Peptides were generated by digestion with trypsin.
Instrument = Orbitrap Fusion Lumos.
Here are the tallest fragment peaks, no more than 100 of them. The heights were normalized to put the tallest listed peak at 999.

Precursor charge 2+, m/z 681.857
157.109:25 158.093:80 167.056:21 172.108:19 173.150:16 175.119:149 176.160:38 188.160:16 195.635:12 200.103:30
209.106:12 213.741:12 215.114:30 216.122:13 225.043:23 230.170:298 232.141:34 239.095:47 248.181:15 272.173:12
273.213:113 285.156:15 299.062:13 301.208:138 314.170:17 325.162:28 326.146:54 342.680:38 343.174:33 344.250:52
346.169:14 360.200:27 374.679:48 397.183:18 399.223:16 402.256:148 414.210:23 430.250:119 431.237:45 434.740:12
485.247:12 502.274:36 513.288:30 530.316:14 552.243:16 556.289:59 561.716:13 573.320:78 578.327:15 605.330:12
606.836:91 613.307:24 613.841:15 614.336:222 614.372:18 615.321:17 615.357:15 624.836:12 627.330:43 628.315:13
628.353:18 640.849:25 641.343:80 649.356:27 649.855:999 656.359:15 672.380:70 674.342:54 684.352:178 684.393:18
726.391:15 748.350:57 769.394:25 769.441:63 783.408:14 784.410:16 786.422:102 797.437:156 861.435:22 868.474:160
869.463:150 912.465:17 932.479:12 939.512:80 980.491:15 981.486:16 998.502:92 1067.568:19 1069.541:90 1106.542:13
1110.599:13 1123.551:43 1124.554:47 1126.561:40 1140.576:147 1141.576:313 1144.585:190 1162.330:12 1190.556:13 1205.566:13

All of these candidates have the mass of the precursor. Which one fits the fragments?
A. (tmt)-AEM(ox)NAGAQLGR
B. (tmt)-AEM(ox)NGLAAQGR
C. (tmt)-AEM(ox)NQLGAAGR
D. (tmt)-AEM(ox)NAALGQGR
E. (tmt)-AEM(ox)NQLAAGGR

Option B, (tmt)-AEM(ox)NGLAAQGR. Matched b and y ions by option: 6 for A, 13 for B, 9 for C, 7 for D and 10 for E.

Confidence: 99%
Assigned peaks: y1-H2O = 157.11 | y1-NH3 = 158.09 | y1 = 175.12 | y2-NH3 = 215.11 | intact tag = 230.17 | y2 = 232.14 | a1 = 273.21 | internal NGL = 285.16 | b1 = 301.21 | y3-NH3 = 343.17 | y3 = 360.20 | a2 = 402.26 | y4-NH3 = 414.21 | b2 = 430.25 | y4 = 431.24 | y5-NH3 = 485.25 | y5 = 502.27 | b3-CH4SO = 513.29 | y6 = 615.36 | b4-CH4SO = 627.33 | p-CH4SO^2 = 649.86 | y7 = 672.38 | b5-CH4SO = 684.35 | b5 = 748.35 | y8-NH3 = 769.39 | y8 = 786.42 | b6-CH4SO = 797.44 | b6 = 861.44 | b7-CH4SO = 868.47 | y9-CH4SO = 869.46 | b7 = 932.48 | b8-CH4SO = 939.51 | y10-CH4SO = 998.50 | b9-CH4SO = 1067.57